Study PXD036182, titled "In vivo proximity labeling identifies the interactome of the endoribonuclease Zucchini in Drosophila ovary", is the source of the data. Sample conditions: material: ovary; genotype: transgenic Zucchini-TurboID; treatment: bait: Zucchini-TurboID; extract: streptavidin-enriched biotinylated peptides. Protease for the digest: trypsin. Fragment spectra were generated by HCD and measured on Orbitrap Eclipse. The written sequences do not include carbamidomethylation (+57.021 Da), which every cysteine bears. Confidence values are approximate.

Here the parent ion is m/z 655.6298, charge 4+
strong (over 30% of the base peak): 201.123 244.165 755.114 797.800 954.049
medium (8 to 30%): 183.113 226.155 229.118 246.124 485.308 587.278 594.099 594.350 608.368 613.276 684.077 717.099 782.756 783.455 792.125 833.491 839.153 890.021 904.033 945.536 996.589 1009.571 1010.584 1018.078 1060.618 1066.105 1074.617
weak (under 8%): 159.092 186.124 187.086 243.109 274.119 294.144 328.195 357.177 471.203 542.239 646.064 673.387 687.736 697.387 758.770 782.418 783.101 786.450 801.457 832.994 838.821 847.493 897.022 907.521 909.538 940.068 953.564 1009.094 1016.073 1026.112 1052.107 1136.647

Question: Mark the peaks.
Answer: 244.165 -> y2 +PK | 485.308 -> y4 +QL | 697.387 -> y6 +PD | 907.521 -> y8 +PI | 608.368 -> y15+++ | 646.064 -> y16+++ +I | 684.077 -> y17+++ +N | 717.099 -> y18+++ +V | 755.114 -> y19+++ +N | 797.800 -> y20+++ +Q | 229.118 -> b2 +DL | 357.177 -> b3 +Q | 1010.584 -> b17++ | 226.155 -> y2-H2O | 201.123 -> a2 | 243.109 -> int(QN)

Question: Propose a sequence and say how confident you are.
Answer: DLQNVNITLRILYRPIPDQLPK
Confidence: confident

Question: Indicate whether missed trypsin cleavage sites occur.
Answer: Number missed: 1, directly after R10.

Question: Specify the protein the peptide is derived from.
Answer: Prohibitin 1 (Phb1, P24156), residues 84 to 105.